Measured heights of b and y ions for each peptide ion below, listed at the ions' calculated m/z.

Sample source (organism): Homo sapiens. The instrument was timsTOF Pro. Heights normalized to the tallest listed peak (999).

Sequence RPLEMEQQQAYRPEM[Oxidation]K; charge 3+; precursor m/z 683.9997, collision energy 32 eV
<pre>
Mz: 496.288, height: 666, annotation: b4
Mz: 583.785, height: 680, annotation: y9^2
Mz: 627.328, height: 999, annotation: b5
Mz: 756.371, height: 869, annotation: b6
Mz: 839.408, height: 825, annotation: y6
Mz: 910.445, height: 159, annotation: y7
</pre>

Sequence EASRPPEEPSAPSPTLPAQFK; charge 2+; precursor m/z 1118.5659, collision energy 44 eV
<pre>
Mz: 422.240, height: 701, annotation: y3
Mz: 444.220, height: 999, annotation: b4
Mz: 590.330, height: 964, annotation: y5
Mz: 703.414, height: 491, annotation: y6
Mz: 901.514, height: 456, annotation: y8
Mz: 1085.599, height: 894, annotation: y10
</pre>

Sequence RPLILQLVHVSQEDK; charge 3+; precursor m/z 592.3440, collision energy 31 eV
<pre>
Mz: 262.140, height: 468, annotation: y2
Mz: 297.210, height: 220, annotation: b5^2
Mz: 361.240, height: 266, annotation: b6^2
Mz: 367.245, height: 208, annotation: b3
Mz: 391.182, height: 129, annotation: y3
Mz: 417.782, height: 30, annotation: b7^2
Mz: 421.704, height: 585, annotation: y7^2
Mz: 467.316, height: 141, annotation: b8^2
Mz: 471.238, height: 159, annotation: y8^2
Mz: 480.329, height: 682, annotation: b4
Mz: 519.241, height: 190, annotation: y4
Mz: 527.780, height: 319, annotation: y9^2
Mz: 535.845, height: 654, annotation: b9^2
Mz: 585.380, height: 204, annotation: b10^2
Mz: 591.809, height: 52, annotation: y10^2
Mz: 593.413, height: 543, annotation: b5
Mz: 606.273, height: 692, annotation: y5
Mz: 628.896, height: 133, annotation: b11^2
Mz: 648.351, height: 125, annotation: y11^2
Mz: 692.925, height: 50, annotation: b12^2
Mz: 704.893, height: 99, annotation: y12^2
Mz: 705.341, height: 999, annotation: y6
Mz: 721.472, height: 900, annotation: b6
Mz: 757.446, height: 184, annotation: b13^2
Mz: 809.962, height: 184, annotation: y14^2
Mz: 814.960, height: 608, annotation: b14^2
Mz: 834.556, height: 624, annotation: b7
Mz: 842.400, height: 991, annotation: y7
Mz: 933.624, height: 664, annotation: b8
Mz: 941.469, height: 188, annotation: y8
Mz: 1054.553, height: 89, annotation: y9
Mz: 1070.683, height: 59, annotation: b9
Mz: 1182.611, height: 123, annotation: y10
Mz: 1295.695, height: 67, annotation: y11
</pre>

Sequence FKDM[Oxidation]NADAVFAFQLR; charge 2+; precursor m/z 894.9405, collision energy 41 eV
<pre>
Mz: 288.203, height: 717, annotation: y2
Mz: 416.262, height: 704, annotation: y3
Mz: 538.233, height: 756, annotation: b4
Mz: 563.330, height: 960, annotation: y4
Mz: 634.367, height: 666, annotation: y5
Mz: 781.436, height: 999, annotation: y6
Mz: 838.340, height: 756, annotation: b7
Mz: 951.541, height: 500, annotation: y8
Mz: 1066.568, height: 563, annotation: y9
Mz: 1251.648, height: 525, annotation: y11
</pre>

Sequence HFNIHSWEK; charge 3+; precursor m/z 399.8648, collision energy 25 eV
<pre>
Mz: 276.155, height: 279, annotation: y2
Mz: 285.135, height: 787, annotation: b2
Mz: 325.164, height: 999, annotation: b5^2
Mz: 368.680, height: 584, annotation: b6^2
Mz: 399.178, height: 923, annotation: b3
Mz: 400.208, height: 898, annotation: y6^2
Mz: 462.235, height: 474, annotation: y3
Mz: 512.262, height: 669, annotation: b4
Mz: 526.241, height: 618, annotation: b8^2
Mz: 549.267, height: 517, annotation: y4
Mz: 649.320, height: 449, annotation: b5
Mz: 686.326, height: 686, annotation: y5
Mz: 736.353, height: 745, annotation: b6
Mz: 799.410, height: 559, annotation: y6
Mz: 913.453, height: 432, annotation: y7
</pre>

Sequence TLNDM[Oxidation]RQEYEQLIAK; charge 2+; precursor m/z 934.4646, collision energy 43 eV
<pre>
Mz: 218.150, height: 597, annotation: y2
Mz: 329.182, height: 760, annotation: b3
Mz: 331.234, height: 865, annotation: y3
Mz: 444.209, height: 149, annotation: b4
Mz: 444.318, height: 760, annotation: y4
Mz: 572.377, height: 910, annotation: y5
Mz: 701.419, height: 701, annotation: y6
Mz: 747.345, height: 835, annotation: b6
Mz: 864.483, height: 924, annotation: y7
Mz: 875.404, height: 373, annotation: b7
Mz: 1004.447, height: 999, annotation: b8
Mz: 1167.510, height: 850, annotation: b9
Mz: 1296.552, height: 179, annotation: b10
Mz: 1537.695, height: 581, annotation: b12
Mz: 1650.779, height: 164, annotation: b13
</pre>

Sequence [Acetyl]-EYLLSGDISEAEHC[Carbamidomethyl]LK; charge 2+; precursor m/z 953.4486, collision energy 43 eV
<pre>
Mz: 260.197, height: 237, annotation: y2
Mz: 335.124, height: 423, annotation: b2
Mz: 420.228, height: 114, annotation: y3
Mz: 448.208, height: 999, annotation: b3
Mz: 557.286, height: 411, annotation: y4
Mz: 561.292, height: 119, annotation: b4
Mz: 648.324, height: 178, annotation: b5
Mz: 686.329, height: 296, annotation: y5
Mz: 705.345, height: 262, annotation: b6
Mz: 757.366, height: 216, annotation: y6
Mz: 820.372, height: 254, annotation: b7
Mz: 933.456, height: 93, annotation: b8
Mz: 973.441, height: 241, annotation: y8
Mz: 1020.488, height: 93, annotation: b9
Mz: 1086.525, height: 110, annotation: y9
Mz: 1201.552, height: 161, annotation: y10
Mz: 1220.568, height: 106, annotation: b11
Mz: 1258.573, height: 157, annotation: y11
Mz: 1345.605, height: 144, annotation: y12
Mz: 1458.689, height: 47, annotation: y13
</pre>

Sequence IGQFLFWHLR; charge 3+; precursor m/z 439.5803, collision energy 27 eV
<pre>
Mz: 288.203, height: 999, annotation: y2
Mz: 425.262, height: 914, annotation: y3
Mz: 509.785, height: 999, annotation: y7^2
Mz: 611.341, height: 745, annotation: y4
Mz: 758.410, height: 779, annotation: y5
Mz: 871.494, height: 474, annotation: y6
Mz: 1018.562, height: 237, annotation: y7
</pre>